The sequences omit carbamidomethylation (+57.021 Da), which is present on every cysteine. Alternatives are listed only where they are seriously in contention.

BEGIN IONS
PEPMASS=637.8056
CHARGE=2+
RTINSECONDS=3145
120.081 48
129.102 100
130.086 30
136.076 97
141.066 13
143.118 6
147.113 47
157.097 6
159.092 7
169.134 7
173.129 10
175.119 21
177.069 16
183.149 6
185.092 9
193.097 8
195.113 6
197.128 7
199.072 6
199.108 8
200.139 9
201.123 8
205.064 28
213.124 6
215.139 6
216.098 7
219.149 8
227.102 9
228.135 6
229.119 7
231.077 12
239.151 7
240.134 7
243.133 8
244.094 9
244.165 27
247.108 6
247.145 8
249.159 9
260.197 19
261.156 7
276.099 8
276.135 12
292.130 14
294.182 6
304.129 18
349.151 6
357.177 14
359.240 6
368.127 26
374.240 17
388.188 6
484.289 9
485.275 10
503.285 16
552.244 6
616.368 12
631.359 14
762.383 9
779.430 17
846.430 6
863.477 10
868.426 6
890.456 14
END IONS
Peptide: M[+15.9949]GYQYIENLK
ID confidence: confident, 99%
Other possibilities: none
Chemical formula: C57H87N13O18S
Backbone bonds with an ion: 8 of 9
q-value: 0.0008
From protein: Cytoplasmic filament protein A (cfpA, Q73PF7)
Species: Treponema denticola
Precursor neutral mass: 1273.597 Da
Marked peaks:
| m/z | ion |
|---|---|
| 147.113 | y1 |
| 260.197 | y2 |
| 374.240 | y3 |
| 503.285 | y4 |
| 616.368 | y5 |
| 779.430 | y6 |
| 205.064 | b2 |
| 368.127 | b3 |
| 129.102 | y1-H2O |
| 130.086 | y1-NH3 |
| 485.275 | y4-H2O |
| 890.456 | y7-NH3 |
| 141.066 | b2-CH4SO |
| 304.129 | b3-CH4SO |
| 177.069 | a2 |
| 349.151 | int. GYQ |
| 357.177 | int. IEN |
| 136.076 | Imm-Y |

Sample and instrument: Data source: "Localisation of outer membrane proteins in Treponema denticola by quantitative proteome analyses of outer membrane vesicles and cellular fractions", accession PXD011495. The sample under study is from Treponema denticola ATCC 35405. Sample details: strain: ATCC 35405. Digestion enzyme: trypsin. Mass spectrometer used: Q Exactive.